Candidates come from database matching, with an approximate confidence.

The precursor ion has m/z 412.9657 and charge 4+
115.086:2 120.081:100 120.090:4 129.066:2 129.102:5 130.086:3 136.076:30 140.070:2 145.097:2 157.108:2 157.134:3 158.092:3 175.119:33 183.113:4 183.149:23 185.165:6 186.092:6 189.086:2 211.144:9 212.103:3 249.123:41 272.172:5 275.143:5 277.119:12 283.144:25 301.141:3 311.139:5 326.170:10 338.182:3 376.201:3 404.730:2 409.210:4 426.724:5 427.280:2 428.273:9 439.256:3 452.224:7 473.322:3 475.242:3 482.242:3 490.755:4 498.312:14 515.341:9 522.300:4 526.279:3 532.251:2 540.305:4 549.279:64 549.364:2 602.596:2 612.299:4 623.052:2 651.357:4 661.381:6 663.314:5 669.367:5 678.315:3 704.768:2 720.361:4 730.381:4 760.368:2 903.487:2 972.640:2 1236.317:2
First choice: IPLDTEQTAHDRPR - 99%
Mods: none | Formula: C69H113N23O24 | Theoretical neutral mass: 1647.8329 Da | Precursor error: +0.5 ppm | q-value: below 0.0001 | Neutral mass: 1647.834 Da
Assigned peaks:
115.086 2 ?
120.081 100 ?
120.090 4 ?
129.066 2 ?
129.102 5 ?
130.086 3 ?
136.076 30 ?
140.070 2 ?
145.097 2 ?
157.108 2 y(1)-H2O+
157.134 3 ?
158.092 3 y(1)-NH3+
175.119 33 y(1)+
183.113 4 ?
183.149 23 a(2)+
185.165 6 ?
186.092 6 ?
189.086 2 ?
211.144 9 b(2)+
212.103 3 ?
249.123 41 ?
272.172 5 y(2)+
275.143 5 ?
277.119 12 ?
283.144 25 ?
301.141 3 ?
311.139 5 ?
326.170 10 int. PLD
338.182 3 ?
376.201 3 y(6)++
404.730 2 ?
409.210 4 ?
426.724 5 y(7)++
427.280 2 ?
428.273 9 y(3)+
439.256 3 b(4)+
452.224 7 ?
473.322 3 ?
475.242 3 ?
482.242 3 y(8)-NH3++
490.755 4 y(8)++
498.312 14 ?
515.341 9 ?
522.300 4 ?
526.279 3 y(4)-NH3+
532.251 2 ?
540.305 4 b(5)+
549.279 64 ?
549.364 2 ?
602.596 2 ?
612.299 4 ?
623.052 2 ?
651.357 4 ?
661.381 6 ?
663.314 5 y(11)++
669.367 5 ?
678.315 3 ?
704.768 2 ?
720.361 4 ?
730.381 4 ?
760.368 2 ?
903.487 2 ?
972.640 2 ?
1236.317 2 ?

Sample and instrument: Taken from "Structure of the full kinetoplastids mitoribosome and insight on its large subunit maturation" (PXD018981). The study's record names Leishmania tarentolae and Trypanosoma cruzi cruzi. The proteins were cleaved with trypsin. Recorded with HCD fragmentation (instrument: Q Exactive).